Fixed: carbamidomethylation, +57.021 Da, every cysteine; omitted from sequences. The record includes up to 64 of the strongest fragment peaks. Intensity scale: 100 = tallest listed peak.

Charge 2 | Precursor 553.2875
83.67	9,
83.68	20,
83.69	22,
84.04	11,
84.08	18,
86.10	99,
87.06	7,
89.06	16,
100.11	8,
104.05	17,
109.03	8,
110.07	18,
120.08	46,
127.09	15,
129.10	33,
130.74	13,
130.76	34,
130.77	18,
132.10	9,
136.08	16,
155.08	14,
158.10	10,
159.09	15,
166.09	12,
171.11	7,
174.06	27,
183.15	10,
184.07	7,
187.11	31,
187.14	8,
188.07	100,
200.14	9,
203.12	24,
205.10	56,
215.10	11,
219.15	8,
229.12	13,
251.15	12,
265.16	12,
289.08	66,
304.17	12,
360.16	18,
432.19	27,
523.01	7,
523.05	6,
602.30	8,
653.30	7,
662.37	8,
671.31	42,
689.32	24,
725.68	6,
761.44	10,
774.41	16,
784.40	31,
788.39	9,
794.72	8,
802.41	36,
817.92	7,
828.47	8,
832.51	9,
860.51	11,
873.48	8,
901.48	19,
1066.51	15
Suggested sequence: HLSTYSLVW (0.99)
Modified residues: none | Molecular formula: C53H76N12O14 | Calculated monoisotopic mass: 1104.5604 Da | Mass error: +0.0 ppm | Backbone bonds with an ion: 5 of 8 | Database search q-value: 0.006 | Species: Homo sapiens
Peaks accounted for:
86.10,immonium L/I
110.07,immonium H
136.08,immonium Y
159.09,immonium W
205.10,y1
251.15,b2
304.17,y2
602.30,b5
671.31,b6-H2O
689.32,b6
774.41,a7
784.40,b7-H2O
802.41,b7
873.48,a8
901.48,b8

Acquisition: Source species: Homo sapiens. The study profiles MHC class I-presented peptides of human induced pluripotent stem cells to find pluripotency-associated peptides that could serve as shared tumor-specific antigens. Three iPSC lines were analysed either untreated or after interferon gamma treatment to raise MHC-I levels, each in two technical injections. Conditions of this sample: strain: Fibro-iPSC; material: cells; treatment: untreated; extract: MHC class I immunoprecipitation (W6/32). Was there a digestion step? No, the peptides were measured without protease treatment. Tandem mass spectra were obtained on Q Exactive HF.